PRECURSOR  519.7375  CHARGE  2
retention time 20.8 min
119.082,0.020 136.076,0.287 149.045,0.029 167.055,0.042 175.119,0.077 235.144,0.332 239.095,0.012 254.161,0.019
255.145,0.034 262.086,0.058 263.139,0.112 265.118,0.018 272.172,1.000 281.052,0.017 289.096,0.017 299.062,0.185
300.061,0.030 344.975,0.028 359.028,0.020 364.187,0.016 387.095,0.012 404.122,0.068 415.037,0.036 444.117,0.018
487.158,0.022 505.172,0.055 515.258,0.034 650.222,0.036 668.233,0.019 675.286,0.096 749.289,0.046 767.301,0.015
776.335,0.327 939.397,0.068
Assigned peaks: y1 +R (175.119); y2 +P (272.172); y4 +QD (515.258); y5 +C(cam) (675.286); y6 +T (776.335); y7 +Y (939.397); b2 +VY (263.139); b3 +T (364.187); b6 +C(cam)QD (767.301); y2-18 (254.161); y2-17 (255.145); b6-18 (749.289); a2 (235.144); int(TC(cam)) (262.086); int(YT) (265.118); int(C(cam)Q) (289.096); int(C(cam)QD) (404.122); int(TC(cam)QD) (505.172); Y immonium (136.076)
Best hit: VYTC(cam)QDPR, confident, 99%
Modifications: carbamidomethylation on C4; Elemental formula: C43H67N13O15S; Precursor error: +0.4 ppm; Matched intensity: 84%; Bond coverage: 6 of 7; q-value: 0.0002; Species: Toxoplasma gondii; Neutral mass: 1037.460 Da; Residues whose order the peaks leave open: Q5-D6

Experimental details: The sample was obtained from Toxoplasma gondii RH. The sample: strain: RH Δku80 TATi; material: tachyzoites; treatment: biotin; dose: 150 µM; time: 24 h; medium: ED1 medium in human foreskin fibroblasts; extract: streptavidin pulldown. The digesting enzyme was trypsin. The peptides were measured on Q Exactive.